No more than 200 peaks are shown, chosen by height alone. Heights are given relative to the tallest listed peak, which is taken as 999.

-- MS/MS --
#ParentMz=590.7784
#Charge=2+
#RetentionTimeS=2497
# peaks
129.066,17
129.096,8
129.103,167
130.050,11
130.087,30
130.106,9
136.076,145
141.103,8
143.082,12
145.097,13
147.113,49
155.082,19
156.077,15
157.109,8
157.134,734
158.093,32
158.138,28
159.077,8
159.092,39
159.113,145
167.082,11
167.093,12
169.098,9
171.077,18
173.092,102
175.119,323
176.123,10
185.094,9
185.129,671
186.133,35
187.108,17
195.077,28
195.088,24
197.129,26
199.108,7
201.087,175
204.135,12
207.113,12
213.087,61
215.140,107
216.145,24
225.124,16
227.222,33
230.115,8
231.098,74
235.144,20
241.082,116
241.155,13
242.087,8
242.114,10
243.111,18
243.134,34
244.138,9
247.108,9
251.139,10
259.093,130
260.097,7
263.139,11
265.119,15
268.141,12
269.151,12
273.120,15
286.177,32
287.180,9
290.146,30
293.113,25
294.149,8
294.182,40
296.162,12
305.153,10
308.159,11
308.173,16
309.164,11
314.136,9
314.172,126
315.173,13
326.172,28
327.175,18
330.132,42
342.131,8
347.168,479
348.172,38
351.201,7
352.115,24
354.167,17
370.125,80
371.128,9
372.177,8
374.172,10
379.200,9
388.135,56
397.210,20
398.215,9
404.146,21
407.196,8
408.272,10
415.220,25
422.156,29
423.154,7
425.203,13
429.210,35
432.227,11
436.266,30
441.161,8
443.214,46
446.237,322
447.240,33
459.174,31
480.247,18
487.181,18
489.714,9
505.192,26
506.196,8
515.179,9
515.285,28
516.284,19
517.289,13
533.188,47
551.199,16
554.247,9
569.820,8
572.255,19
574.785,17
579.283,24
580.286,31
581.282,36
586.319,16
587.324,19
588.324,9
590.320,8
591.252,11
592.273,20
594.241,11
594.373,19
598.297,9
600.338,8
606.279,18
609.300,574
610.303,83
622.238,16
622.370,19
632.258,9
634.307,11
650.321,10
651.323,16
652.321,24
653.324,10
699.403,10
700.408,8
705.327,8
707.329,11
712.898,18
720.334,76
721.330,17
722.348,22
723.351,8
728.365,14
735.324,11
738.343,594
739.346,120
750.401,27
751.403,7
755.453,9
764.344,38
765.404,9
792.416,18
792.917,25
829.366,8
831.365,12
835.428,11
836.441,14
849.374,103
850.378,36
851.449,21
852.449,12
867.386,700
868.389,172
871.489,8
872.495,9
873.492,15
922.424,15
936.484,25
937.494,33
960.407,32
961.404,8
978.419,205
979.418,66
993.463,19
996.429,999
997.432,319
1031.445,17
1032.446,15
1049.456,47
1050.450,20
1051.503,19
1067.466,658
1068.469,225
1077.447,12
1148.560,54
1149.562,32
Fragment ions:
* 175.119 = y1+ +R
* 290.146 = y2+ +D
* 347.168 = y3+ +G
* 446.237 = y4+ +V
* 609.300 = y5+ +Y
* 305.153 = y5++
* 738.343 = y6+ +E
* 867.386 = y7+ +E
* 996.429 = y8+ +E
* 1067.466 = y9+ +A
* 185.129 = b2+ +LA
* 314.172 = b3+ +E
* 443.214 = b4+ +E
* 572.255 = b5+ +E
* 735.324 = b6+ +Y
* 157.109 = y1-H2O+
* 158.093 = y1-NH3+
* 273.120 = y2-NH3+
* 429.210 = y4-NH3+
* 720.334 = y6-H2O+
* 849.374 = y7-H2O+
* 978.419 = y8-H2O+
* 489.714 = y8-H2O++
* 1049.456 = y9-H2O+
* 296.162 = b3-H2O+
* 425.203 = b4-H2O+
* 554.247 = b5-H2O+
* 157.134 = a2+
* 286.177 = a3+
* 415.220 = a4+
* 173.092 = internal AE-CO
* 201.087 = internal AE
* 231.098 = internal EE-CO
* 235.144 = internal YV-CO
* 241.082 = internal EE-H2O
* 259.093 = internal EE
* 263.139 = internal YV
* 265.119 = internal EY-CO
* 293.113 = internal EY
* 330.132 = internal AEE
* 370.125 = internal EEE-H2O
* 388.135 = internal EEE
* 404.146 = internal EEY-H2O
* 422.156 = internal EEY
* 459.174 = internal AEEE
* 551.199 = internal EEEY
* 136.076 = immonium Y
* 158.138 = a2+ 13C
* 176.123 = y1+ 13C
* 186.133 = b2+ 13C
* 242.087 = internal EE-H2O 13C
* 260.097 = internal EE 13C
* 287.180 = a3+ 13C
* 315.173 = b3+ 13C
* 348.172 = y3+ 13C
* 371.128 = internal EEE-H2O 13C
* 447.240 = y4+ 13C
* 610.303 = y5+ 13C
* 739.346 = y6+ 13C
* 850.378 = y7-H2O+ 13C
* 868.389 = y7+ 13C
* 979.418 = y8-H2O+ 13C
* 997.432 = y8+ 13C
* 1068.469 = y9+ 13C
What it could be:
1. LAEEEYVGDR | 99%
Precursor mass error: +1.2 ppm | Bonds covered: 9 of 9 | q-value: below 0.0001 | Organism: Danio rerio | Stretches of unproven order: none
Likely interfering peptide: STASAGTGGMWR, charge 2, m/z 591.27; its peaks: y5+ 606.279, y6+ 707.329, y9+ 922.424, y10+ 993.463

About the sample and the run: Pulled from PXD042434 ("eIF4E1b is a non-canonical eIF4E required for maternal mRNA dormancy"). Biological source: Danio rerio. Protease: trypsin. Fragmentation: HCD.